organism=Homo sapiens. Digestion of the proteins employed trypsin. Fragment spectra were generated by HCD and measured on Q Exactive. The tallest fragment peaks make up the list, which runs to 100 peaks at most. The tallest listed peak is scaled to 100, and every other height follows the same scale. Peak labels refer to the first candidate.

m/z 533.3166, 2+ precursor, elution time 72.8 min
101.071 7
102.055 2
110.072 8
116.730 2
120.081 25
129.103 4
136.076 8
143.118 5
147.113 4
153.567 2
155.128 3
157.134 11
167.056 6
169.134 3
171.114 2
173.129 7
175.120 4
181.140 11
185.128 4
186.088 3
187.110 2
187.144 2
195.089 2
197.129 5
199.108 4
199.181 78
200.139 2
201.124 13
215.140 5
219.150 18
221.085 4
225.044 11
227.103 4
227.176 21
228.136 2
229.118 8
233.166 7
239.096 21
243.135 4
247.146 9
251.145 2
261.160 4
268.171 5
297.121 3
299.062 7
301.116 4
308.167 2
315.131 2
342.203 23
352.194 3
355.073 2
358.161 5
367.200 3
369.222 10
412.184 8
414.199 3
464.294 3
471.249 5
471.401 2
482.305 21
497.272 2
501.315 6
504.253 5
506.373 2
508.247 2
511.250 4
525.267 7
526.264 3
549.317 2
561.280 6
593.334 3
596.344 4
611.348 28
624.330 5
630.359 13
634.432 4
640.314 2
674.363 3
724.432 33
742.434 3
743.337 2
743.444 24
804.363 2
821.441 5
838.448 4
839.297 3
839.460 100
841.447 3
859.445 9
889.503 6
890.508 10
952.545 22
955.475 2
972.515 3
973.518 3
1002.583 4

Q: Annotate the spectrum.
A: imm(E) 102.055, y1 181.140, internal LT-CO 187.144, internal LT-H2O 197.129, a2 199.181, internal LD-CO 201.124, internal LT 215.140, b2 227.176, internal LD 229.118, internal LE 243.135, y2-NH3 251.145, y2 268.171, b3 342.203, y3-NH3 352.194, internal DLE 358.161, y3 369.222, y4-H2O 464.294, internal LDLE 471.249, y4 482.305, y5-H2O 593.334, y5 611.348, y6 724.432, y7-H2O 821.441, y7 839.460, y8 952.545

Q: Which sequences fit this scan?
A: LLDLELTSR(+6.02)
Confidence: 99%

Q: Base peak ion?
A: m/z 839.460: y7, the last 7 residues (DLELTSR), charge 1+.